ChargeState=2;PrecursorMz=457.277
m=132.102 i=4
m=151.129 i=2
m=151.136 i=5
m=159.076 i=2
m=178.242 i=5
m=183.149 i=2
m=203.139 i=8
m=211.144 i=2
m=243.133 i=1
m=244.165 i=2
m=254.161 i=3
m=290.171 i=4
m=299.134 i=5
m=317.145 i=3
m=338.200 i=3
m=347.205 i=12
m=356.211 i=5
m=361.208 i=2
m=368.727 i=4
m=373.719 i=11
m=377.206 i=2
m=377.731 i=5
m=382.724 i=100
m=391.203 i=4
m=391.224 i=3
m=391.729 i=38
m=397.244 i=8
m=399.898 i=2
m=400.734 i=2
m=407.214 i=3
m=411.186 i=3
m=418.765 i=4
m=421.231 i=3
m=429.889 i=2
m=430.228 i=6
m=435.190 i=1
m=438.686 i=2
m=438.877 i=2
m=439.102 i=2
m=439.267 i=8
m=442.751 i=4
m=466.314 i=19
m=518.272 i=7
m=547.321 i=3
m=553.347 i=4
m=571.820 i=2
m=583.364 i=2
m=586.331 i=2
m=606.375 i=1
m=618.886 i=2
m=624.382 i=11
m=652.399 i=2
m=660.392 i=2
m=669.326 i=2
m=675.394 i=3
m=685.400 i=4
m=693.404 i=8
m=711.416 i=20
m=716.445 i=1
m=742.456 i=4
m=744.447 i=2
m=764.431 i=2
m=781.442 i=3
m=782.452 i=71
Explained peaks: 132.102 = y1; 203.139 = y2; 290.171 = y3; 361.208 = y4; 660.392 = y7; 254.161 = b2; 466.314 = b4; 553.347 = b5; 624.382 = b6; 711.416 = b7; 356.211 = b7^2; 782.452 = b8; 391.729 = b8^2; 430.228 = y5-H2O; 606.375 = b6-H2O; 693.404 = b7-H2O; 347.205 = b7-H2O^2; 382.724 = b8-H2O^2; 159.076 = SA internal; 183.149 = PL-CO internal; 211.144 = PL internal; 317.145 = SASA internal; 397.244 = PLVS internal
Best match: RPLVSASAL
Match confidence: 99%
Chemical formula: C40H72N12O12
Theoretical neutral mass: 912.5393 Da
Explained intensity: 72%
Bond coverage: 6 of 8
Protein: Adenylyltransferase and sulfurtransferase MOCS3 (MOCS3, O95396)
Taxon: Homo sapiens

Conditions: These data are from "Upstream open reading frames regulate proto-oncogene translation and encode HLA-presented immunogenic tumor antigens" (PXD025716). This sample is of Homo sapiens origin. The peptides were measured without protease digestion. Peptides were fragmented with CID.